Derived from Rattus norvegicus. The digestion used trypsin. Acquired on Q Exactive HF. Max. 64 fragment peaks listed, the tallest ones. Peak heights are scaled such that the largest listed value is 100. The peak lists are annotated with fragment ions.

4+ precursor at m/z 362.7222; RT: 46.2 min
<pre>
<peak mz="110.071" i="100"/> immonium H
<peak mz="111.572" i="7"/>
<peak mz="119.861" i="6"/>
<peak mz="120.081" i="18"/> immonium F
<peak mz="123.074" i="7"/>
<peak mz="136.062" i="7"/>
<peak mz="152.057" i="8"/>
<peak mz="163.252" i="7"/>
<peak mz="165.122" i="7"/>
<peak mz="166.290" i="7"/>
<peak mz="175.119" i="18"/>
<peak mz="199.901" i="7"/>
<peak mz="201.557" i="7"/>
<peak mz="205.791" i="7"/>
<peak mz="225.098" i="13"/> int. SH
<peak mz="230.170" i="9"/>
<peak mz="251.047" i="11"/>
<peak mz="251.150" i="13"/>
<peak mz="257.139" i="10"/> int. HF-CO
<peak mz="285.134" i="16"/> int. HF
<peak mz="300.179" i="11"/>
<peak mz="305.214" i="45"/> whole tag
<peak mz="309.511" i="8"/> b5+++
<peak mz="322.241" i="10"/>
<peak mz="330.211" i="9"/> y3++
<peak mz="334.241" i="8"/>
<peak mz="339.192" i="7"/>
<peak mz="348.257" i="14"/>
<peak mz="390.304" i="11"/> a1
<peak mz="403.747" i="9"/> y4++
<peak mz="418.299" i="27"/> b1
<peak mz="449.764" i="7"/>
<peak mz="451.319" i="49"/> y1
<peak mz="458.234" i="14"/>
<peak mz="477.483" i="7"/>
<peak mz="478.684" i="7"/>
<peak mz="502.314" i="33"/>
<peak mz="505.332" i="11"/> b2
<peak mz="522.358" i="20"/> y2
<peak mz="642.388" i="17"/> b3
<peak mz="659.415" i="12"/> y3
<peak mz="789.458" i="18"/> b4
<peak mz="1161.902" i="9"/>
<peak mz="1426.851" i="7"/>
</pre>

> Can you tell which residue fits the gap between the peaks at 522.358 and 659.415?
It works out to 137.057, which fits histidine (H) (residue mass 137.059).

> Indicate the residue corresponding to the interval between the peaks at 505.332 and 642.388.
Gap of 137.056 observed, consistent with residue mass 137.059 for histidine (H).

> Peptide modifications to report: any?
Yes, it carries a TMTpro tag on the N-terminus and a TMTpro tag on K7.

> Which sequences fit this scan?
[+304.2071]-LSHFHAK[+304.2071]
Probability: 99%

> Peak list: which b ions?
b1, b2, b3, b4 and b5.